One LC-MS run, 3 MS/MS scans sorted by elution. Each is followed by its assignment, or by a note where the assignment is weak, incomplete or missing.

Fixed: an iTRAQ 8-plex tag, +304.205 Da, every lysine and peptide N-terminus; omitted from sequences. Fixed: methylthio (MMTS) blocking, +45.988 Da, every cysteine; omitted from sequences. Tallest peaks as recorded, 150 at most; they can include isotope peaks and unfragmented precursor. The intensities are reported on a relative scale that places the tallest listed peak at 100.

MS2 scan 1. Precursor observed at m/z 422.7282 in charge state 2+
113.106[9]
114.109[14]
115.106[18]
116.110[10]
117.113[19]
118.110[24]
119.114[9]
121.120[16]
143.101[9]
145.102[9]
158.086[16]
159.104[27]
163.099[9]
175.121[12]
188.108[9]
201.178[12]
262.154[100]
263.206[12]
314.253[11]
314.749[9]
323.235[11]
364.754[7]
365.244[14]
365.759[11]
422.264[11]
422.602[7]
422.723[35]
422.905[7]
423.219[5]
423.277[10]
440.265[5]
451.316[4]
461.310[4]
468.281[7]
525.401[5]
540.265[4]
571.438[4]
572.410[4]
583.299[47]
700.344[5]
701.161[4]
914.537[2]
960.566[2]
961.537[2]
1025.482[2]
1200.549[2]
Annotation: nothing assigned
Ranked matches: no reliable match

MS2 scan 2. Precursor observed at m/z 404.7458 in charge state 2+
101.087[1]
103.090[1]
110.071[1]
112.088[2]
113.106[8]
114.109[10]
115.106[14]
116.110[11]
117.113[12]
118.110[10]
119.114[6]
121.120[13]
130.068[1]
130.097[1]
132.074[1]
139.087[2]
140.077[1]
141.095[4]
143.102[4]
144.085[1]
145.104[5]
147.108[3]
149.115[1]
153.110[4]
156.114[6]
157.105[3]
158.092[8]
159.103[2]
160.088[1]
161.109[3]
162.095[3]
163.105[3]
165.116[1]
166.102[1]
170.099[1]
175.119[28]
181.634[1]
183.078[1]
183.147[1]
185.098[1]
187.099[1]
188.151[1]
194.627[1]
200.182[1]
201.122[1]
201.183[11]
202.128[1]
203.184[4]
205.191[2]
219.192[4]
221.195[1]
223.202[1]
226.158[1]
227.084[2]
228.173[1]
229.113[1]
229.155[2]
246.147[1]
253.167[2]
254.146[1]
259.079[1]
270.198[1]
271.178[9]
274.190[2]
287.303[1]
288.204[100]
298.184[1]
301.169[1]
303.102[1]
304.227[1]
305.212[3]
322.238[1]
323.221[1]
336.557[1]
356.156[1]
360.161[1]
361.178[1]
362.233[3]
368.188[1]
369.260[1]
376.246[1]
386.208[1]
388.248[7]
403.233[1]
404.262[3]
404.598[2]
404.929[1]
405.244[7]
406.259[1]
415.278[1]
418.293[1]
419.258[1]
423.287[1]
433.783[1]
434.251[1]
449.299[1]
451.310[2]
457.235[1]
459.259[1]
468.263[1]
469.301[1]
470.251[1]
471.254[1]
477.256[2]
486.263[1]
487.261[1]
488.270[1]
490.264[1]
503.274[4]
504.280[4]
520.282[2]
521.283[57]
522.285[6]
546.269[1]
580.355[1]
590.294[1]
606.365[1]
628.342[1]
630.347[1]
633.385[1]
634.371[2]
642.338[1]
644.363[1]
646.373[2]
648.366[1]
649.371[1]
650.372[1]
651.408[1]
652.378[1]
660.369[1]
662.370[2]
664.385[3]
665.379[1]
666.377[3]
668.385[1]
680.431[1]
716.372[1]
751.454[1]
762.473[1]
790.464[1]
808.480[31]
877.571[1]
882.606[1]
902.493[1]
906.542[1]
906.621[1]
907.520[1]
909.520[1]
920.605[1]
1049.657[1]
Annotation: nothing assigned
Ranked matches: unassigned

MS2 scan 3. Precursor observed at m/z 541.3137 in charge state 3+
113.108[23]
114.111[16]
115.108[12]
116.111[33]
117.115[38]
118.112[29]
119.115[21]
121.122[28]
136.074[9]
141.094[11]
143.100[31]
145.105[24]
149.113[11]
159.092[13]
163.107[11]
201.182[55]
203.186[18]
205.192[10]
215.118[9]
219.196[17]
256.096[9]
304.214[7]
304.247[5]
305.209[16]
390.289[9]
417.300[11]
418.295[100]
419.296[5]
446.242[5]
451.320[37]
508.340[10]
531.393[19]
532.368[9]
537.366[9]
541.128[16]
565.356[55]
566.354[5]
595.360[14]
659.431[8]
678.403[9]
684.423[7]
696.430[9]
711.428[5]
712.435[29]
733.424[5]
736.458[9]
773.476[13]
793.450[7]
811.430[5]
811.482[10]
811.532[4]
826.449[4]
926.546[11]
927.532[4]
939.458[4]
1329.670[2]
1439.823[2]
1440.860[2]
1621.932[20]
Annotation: 113.108: reporter; 114.111: reporter; 115.108: reporter; 116.111: reporter; 117.115: reporter; 118.112: reporter; 119.115: reporter; 121.122: reporter; 418.295: b1; 419.296: b1 isotope; 451.320: y1; 537.366: a2; 565.356: b2; 595.360: y3; 678.403: y4-H2O; 696.430: y4; 712.435: b3; 793.450: y5-H2O; 926.546: b5
Ranked matches:
  LFFVDTGSK 0.60

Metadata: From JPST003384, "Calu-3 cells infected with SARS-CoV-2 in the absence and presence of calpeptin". organism=Homo sapiens. Sample details: strain: Calu-3; material: cells. enzyme=trypsin. The instrument was TripleTOF 5600.